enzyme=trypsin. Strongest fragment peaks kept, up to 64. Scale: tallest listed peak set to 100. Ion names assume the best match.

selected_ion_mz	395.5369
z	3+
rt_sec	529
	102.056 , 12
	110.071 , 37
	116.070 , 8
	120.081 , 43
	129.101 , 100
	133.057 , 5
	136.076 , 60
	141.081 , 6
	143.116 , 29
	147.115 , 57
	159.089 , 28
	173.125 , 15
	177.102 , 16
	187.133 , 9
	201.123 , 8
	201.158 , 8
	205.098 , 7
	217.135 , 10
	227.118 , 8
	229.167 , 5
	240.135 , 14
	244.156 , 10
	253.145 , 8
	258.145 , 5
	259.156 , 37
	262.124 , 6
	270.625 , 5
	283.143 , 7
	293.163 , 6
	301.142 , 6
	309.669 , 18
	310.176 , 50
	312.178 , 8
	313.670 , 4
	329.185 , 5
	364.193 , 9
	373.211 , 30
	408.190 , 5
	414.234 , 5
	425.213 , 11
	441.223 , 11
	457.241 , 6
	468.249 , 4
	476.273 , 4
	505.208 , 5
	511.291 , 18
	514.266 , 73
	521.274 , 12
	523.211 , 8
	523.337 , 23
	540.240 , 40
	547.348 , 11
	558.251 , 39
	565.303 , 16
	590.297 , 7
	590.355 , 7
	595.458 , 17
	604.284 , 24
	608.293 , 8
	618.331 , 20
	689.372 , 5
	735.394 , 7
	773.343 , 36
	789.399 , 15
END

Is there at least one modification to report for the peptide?
No, there is none to report.

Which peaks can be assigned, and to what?
- y1-H2O, 129.10
- y4, 514.27
- Imm-Y, 136.08
- y1, 147.12
- y2, 310.18
- Imm-F, 120.08
- b5-H2O, 540.24
- b5, 558.25
- b2-H2O, 240.14
- a1, 102.06
- b4-H2O, 425.21
- y3, 457.24
- b2, 258.15
- b3, 329.19
- b5-H2O++, 270.63

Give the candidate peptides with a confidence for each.
1) EKANDIGFYK, very high, 99%

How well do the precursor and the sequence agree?
Referenced to the computed m/z of 395.5364, the error is +1.3 ppm.

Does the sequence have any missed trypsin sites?
1, after K2.